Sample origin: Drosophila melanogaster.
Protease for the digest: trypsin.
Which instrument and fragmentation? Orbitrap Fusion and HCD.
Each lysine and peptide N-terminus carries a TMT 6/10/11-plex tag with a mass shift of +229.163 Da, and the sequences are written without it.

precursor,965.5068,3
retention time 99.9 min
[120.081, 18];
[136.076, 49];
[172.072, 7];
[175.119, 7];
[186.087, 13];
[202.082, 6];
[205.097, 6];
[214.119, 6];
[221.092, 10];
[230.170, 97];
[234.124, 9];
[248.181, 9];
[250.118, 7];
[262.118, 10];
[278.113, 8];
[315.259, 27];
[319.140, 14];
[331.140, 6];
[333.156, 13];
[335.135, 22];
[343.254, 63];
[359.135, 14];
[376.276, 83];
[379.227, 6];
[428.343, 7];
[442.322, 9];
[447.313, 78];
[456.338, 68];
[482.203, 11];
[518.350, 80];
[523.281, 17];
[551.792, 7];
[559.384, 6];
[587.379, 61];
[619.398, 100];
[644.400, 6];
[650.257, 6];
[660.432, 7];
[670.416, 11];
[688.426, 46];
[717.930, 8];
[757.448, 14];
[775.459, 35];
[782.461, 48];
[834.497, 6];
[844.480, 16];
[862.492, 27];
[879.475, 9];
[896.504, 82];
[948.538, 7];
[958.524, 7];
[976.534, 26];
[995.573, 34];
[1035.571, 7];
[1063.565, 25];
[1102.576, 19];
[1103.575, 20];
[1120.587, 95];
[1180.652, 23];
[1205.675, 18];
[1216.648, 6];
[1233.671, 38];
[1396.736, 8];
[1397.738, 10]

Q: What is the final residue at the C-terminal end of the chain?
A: K = lysine.

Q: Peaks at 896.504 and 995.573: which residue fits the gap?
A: Between the peaks lies a gap of 99.069, matching valine (V), for which the residue mass is 99.068.

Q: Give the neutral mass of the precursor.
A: 2893.499 Da, calculated as (m/z − 1.00728) × 3.

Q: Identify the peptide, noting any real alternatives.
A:
* IIMTSSNSGIYGNFGQVNYTAAK - 0.99

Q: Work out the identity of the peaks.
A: 120.08 Imm-F, 136.08 Imm-Y, 172.07 internal GN, 186.09 internal GQ, 202.08 internal SN, 205.10 internal FG, 214.12 internal VN, 221.09 internal YG, 230.17 cleaved tag, 234.12 internal NF-CO, 250.12 internal NY-CO, 262.12 internal NF, 278.11 internal NY, 315.26 a1, 319.14 internal GNF, 333.16 internal FGQ, 335.14 internal YGN, 343.25 b1, 376.28 y1, 428.34 a2, 447.31 y2, 456.34 b2, 482.20 internal YGNF, 518.35 y3, 559.38 a3, 587.38 b3, 619.40 y4, 660.43 a4, 670.42 b4-H2O, 688.43 b4, 757.45 b5-H2O, 775.46 b5, 782.46 y5, 834.50 a6, 844.48 b6-H2O, 862.49 b6, 879.48 y6-NH3, 896.50 y6, 948.54 a7, 958.52 b7-H2O, 976.53 b7, 995.57 y7, 1035.57 a8, 1063.57 b8, 1102.58 b9-H2O, 1103.58 b9-H2O 13C, 1120.59 b9, 1180.65 y9, 1205.68 a10, 1216.65 b10-NH3, 1233.67 b10, 1396.74 b11, 1397.74 b11 13C

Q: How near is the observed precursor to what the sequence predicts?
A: A theoretical m/z of 965.5089 puts the error at -2.2 ppm.

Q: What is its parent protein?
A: Peroxisomal multifunctional enzyme type 2 (Mfe2, Q9VXJ0), residues 149 to 171.